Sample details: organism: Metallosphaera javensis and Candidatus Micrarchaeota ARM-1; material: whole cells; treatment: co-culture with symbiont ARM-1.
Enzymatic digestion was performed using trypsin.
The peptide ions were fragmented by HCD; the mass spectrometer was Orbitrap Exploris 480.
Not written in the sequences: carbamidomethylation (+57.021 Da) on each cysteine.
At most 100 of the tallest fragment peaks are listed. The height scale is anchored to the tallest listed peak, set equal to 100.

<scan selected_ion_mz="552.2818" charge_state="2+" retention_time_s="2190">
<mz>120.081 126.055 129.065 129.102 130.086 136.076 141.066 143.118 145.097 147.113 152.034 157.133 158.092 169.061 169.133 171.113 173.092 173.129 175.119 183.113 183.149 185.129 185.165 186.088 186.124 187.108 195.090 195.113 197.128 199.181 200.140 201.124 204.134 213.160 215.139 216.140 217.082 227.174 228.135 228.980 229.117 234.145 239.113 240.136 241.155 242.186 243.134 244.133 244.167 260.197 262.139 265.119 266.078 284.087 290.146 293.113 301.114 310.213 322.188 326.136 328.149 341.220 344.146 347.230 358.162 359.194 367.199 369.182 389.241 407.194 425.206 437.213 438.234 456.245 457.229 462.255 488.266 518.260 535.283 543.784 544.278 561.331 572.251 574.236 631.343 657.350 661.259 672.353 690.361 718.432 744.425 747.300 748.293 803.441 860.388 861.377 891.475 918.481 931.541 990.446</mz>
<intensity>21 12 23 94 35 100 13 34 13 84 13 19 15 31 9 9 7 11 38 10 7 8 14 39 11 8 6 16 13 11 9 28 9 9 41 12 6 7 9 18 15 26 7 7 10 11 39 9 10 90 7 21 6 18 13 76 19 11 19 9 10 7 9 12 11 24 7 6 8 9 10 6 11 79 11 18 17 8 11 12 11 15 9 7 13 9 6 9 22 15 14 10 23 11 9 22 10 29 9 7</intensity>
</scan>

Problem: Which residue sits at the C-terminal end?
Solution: Lysine, symbol K.

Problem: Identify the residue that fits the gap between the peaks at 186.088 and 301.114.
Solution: The spacing comes out at 115.026. That corresponds to aspartate (D), residue mass 115.027.

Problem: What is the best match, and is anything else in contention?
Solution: GQDLEVDISK (prob. 99%)

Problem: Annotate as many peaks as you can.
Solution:
* 147.113 = y1
* 234.145 = y2
* 347.230 = y3
* 462.255 = y4
* 561.331 = y5
* 690.361 = y6
* 803.441 = y7
* 918.481 = y8
* 186.088 = b2
* 301.114 = b3
* 129.102 = y1-H2O
* 130.086 = y1-NH3
* 672.353 = y6-H2O
* 169.061 = b2-NH3
* 284.087 = b3-NH3
* 158.092 = a2
* 326.136 = EVD-H2O internal
* 344.146 = EVD internal
* 358.162 = DLE internal
* 457.229 = DLEV internal

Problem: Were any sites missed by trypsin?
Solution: It has none.

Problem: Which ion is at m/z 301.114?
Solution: The ion at m/z 301.114 is b3, corresponding to the first 3 residues (GQD), charge 1+.